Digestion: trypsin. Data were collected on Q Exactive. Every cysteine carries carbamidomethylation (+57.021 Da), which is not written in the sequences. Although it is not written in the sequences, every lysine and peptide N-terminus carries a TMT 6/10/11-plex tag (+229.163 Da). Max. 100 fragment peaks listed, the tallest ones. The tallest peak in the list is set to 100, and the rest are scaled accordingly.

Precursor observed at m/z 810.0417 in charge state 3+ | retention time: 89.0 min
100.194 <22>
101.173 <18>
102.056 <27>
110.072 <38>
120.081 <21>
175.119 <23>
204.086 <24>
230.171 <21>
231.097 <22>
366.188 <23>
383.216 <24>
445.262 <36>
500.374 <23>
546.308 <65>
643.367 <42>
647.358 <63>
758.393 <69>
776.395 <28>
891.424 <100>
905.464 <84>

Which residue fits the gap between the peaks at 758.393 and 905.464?
Difference 147.071, in line with phenylalanine (F) (residue mass 147.068).

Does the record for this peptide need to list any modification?
No modifications to list.

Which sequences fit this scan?
SQTTEDCTEELFDFLHAR, probability 0.99

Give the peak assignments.
102.056 E immonium; 110.072 H immonium; 120.081 F immonium; 175.119 y1; 230.171 tag ion; 231.097 int TE; 366.188 y3-NH3; 383.216 y3; 445.262 b2; 546.308 b3; 643.367 y5; 647.358 b4; 758.393 y6; 776.395 b5; 891.424 b6; 905.464 y7

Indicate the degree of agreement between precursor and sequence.
Theory gives m/z 810.0478; the error is then -7.5 ppm.